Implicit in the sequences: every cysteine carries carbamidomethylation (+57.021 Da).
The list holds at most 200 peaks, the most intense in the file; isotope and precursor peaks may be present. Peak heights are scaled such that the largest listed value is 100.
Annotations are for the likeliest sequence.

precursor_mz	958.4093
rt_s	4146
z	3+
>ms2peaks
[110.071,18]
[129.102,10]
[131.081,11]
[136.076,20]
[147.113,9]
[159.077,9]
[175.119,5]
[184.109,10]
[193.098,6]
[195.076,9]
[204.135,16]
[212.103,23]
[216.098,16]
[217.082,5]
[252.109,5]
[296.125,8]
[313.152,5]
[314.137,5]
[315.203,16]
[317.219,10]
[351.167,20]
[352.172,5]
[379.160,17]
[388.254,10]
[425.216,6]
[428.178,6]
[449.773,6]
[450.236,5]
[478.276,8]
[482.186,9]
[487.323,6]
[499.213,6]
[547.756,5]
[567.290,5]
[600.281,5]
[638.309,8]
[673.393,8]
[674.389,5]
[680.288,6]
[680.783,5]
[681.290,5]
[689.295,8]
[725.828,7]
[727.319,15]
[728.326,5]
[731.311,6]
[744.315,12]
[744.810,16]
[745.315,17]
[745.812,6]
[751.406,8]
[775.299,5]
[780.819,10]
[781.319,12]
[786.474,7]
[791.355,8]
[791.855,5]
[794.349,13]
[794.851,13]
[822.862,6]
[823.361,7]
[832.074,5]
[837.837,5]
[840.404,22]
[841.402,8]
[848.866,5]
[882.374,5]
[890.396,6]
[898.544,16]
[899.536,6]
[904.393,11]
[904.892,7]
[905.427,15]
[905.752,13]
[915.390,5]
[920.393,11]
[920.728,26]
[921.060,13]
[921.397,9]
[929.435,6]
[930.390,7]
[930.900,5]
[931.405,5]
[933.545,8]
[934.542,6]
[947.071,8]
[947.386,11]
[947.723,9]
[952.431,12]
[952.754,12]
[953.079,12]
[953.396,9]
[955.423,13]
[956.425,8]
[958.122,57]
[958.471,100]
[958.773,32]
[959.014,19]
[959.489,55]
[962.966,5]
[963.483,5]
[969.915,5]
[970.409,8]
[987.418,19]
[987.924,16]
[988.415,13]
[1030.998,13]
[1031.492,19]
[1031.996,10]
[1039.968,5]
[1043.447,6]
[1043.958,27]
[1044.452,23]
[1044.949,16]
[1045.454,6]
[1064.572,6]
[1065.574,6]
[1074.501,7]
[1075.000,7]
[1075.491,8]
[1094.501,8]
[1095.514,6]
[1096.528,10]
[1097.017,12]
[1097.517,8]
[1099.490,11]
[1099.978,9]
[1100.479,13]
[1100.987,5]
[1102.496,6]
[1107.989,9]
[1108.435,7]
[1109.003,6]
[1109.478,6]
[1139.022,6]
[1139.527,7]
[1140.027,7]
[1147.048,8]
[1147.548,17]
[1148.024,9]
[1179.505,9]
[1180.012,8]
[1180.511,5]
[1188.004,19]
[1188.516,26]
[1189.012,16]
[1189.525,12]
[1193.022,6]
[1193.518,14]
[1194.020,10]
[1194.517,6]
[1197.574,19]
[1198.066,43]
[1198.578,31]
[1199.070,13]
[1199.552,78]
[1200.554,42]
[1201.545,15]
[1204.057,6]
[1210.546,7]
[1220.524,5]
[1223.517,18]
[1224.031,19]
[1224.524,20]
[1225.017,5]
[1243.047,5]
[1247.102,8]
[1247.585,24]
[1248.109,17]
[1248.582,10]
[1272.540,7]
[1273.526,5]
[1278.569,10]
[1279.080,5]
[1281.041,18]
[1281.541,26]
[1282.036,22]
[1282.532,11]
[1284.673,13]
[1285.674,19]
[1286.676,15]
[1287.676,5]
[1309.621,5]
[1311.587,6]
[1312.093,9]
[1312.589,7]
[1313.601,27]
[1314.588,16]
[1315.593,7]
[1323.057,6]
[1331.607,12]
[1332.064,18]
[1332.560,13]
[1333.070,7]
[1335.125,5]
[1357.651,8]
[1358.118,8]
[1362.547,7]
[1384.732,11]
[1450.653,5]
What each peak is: 175.119 y1, 425.216 y3, 567.290 y5, 727.319 y6, 840.404 y7, 955.423 y8, 1102.496 y9, 1199.552 y10, 600.281 y10^2, 1313.601 y11, 1450.653 y12, 725.828 y12^2, 791.355 y13^2, 848.866 y14^2, 930.390 y15^2, 987.418 y16^2, 1043.958 y17^2, 1107.989 y18^2, 1188.004 y19^2, 1223.517 y20^2, 1281.041 y21^2, 920.393 y23^3, 212.103 b2, 313.152 b3, 428.178 b4, 499.213 b5, 780.819 b13^2, 837.837 b14^2, 1099.490 y18-NH3^2, 1179.505 y19-NH3^2, 1272.540 y21-NH3^2, 1323.057 y22-NH3^2, 195.076 b2-NH3, 296.125 b3-NH3, 482.186 b5-NH3, 882.374 b8-H2O, 184.109 a2, 314.137 internal PTD, 110.071 imm H, 136.076 imm Y, 728.326 y6 M+1, 781.319 b13^2 M+1, 791.855 y13^2 M+1, 841.402 y7 M+1, 920.728 y23^3 M+1, 921.060 y23^3 M+2, 921.397 y23^3 M+3, 956.425 y8 M+1, 987.924 y16^2 M+1, 1044.452 y17^2 M+1, 1044.949 y17^2 M+2, 1045.454 y17^2 M+3, 1180.012 y19-NH3^2 M+1, 1180.511 y19-NH3^2 M+2, 1188.516 y19^2 M+1, 1189.012 y19^2 M+2, 1189.525 y19^2 M+3, 1200.554 y10 M+1, 1281.541 y21^2 M+1, 1282.036 y21^2 M+2, 1282.532 y21^2 M+3
Ranked matches:
  NPTDACQLNYDMHNPFDICAASYR (0.99)
Theoretical neutral mass: 2872.2003 Da; Error: +2.0 ppm; Share of listed intensity explained: 34%; Cleavages seen: 21 of 23; From protein: Coatomer subunit alpha (Copa, Q8CIE6); Protein positions: 1151-1174; Species: Mus musculus; Precursor neutral mass: 2872.206 Da; Order not shown by the fragments: S22-Y23

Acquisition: Sample organism: Mus musculus. Sample conditions: material: primary myoblasts; genotype: floxed control (Tnf flox); time: 2 days differentiation; extract: nuclear protein fraction. Protein digestion was performed with trypsin. How were the spectra acquired? On Orbitrap Exploris 480, using HCD.